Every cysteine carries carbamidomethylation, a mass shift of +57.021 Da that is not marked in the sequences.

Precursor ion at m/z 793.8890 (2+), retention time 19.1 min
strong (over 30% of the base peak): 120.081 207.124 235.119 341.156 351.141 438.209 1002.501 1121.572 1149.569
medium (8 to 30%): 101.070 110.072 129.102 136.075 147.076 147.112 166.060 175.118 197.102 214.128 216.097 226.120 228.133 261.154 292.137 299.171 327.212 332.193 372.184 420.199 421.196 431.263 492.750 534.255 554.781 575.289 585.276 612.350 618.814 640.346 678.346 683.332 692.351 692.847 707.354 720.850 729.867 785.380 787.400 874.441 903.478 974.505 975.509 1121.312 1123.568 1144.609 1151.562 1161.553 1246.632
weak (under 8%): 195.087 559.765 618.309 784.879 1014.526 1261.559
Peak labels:
m/z 147.076: y1 +Q
m/z 341.156: y3 +HG
m/z 438.209: y4 +P
m/z 585.276: y5 +F
m/z 214.128: b2 +GR
m/z 327.212: b3 +L
m/z 640.346: b6 +PSE
m/z 787.400: b7 +F
m/z 874.441: b8 +S
m/z 1002.501: b9 +Q
m/z 1149.569: b10 +F
m/z 575.289: b10++
m/z 1246.632: b11 +P
m/z 692.351: b12++ +H
m/z 720.850: b13++ +G
m/z 420.199: y4-H2O
m/z 197.102: b2-NH3
m/z 492.750: b9-H2O++
m/z 683.332: b12-H2O++
m/z 974.505: a9
m/z 1121.572: a10
m/z 784.879: precursor-H2O++
m/z 785.380: precursor-NH3++
m/z 195.087: int HG
m/z 207.124: int PH-CO
m/z 216.097: int SQ
m/z 235.119: int PH
m/z 101.070: Imm-Q
m/z 110.072: Imm-H
m/z 120.081: Imm-F
m/z 692.847: b12++ iso1
m/z 975.509: a9 iso1
Peptide call: GRLPSEFSQFPHGQ (99%)
Share of listed intensity explained: 68%
Bond coverage: 10 of 13
Observed mass: 1585.763 Da

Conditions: Organism(s): Homo sapiens. Sample conditions: material: sperm; extract: acid-extracted protamines, gel bands of protamine 1 and 2. Digestion was done with trypsin. Data acquired on Orbitrap Fusion Lumos.